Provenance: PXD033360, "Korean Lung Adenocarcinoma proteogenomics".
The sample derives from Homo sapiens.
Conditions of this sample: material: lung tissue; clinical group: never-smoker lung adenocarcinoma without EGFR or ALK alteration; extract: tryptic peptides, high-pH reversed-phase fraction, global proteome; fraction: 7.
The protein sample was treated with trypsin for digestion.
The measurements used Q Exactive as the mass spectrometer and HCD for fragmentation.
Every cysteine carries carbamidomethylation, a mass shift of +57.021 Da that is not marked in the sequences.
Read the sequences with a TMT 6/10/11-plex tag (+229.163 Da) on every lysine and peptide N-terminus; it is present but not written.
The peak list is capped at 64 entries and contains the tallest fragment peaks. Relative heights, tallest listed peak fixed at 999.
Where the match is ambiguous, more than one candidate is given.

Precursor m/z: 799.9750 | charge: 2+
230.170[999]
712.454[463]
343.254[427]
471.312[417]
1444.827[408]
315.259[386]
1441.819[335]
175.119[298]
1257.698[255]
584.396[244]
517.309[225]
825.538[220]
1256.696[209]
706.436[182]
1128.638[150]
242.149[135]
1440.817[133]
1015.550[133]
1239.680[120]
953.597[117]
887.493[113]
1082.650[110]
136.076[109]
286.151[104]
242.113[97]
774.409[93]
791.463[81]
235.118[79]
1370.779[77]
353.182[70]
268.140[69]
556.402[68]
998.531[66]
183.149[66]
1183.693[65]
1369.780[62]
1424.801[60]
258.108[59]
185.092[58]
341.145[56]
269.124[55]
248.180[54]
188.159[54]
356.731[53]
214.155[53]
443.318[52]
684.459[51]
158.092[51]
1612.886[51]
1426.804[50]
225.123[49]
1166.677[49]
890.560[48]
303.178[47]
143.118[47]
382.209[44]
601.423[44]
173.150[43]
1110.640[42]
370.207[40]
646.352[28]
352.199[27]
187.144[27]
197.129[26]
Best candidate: IQLQIQETLQR (confidence 99%)
Modified residues: only the fixed ones; Formula: C67[13C]4H124N19[15N]O21; Monoisotopic mass: 1597.9354 Da; Share of listed intensity explained: 66%; Backbone bonds with an ion: 10 of 10; Protein match: Nuclear pore complex protein Nup155 (NUP155, O75694); Measured neutral mass: 1597.935 Da
Explained peaks: 230.170 = intact tag | 712.454 = b4 | 343.254 = b1 | 471.312 = b2 | 315.259 = a1 | 175.119 = y1 | 1257.698 = y10 isotope | 584.396 = b3 | 517.309 = y4 | 825.538 = b5 | 1256.696 = y10 | 1128.638 = y9 | 242.149 = int(QL) | 1015.550 = y8 | 953.597 = b6 | 887.493 = y7 | 286.151 = y2-NH3 | 774.409 = y6 | 791.463 = prec-NH3++ | 556.402 = a3 | 998.531 = y8-NH3 | 1183.693 = b8 | 258.108 = int(QE) | 214.155 = int(QL-CO) | 443.318 = a2 | 684.459 = a4 | 158.092 = y1-NH3 | 303.178 = y2 | 370.207 = int(QLQ) | 646.352 = y5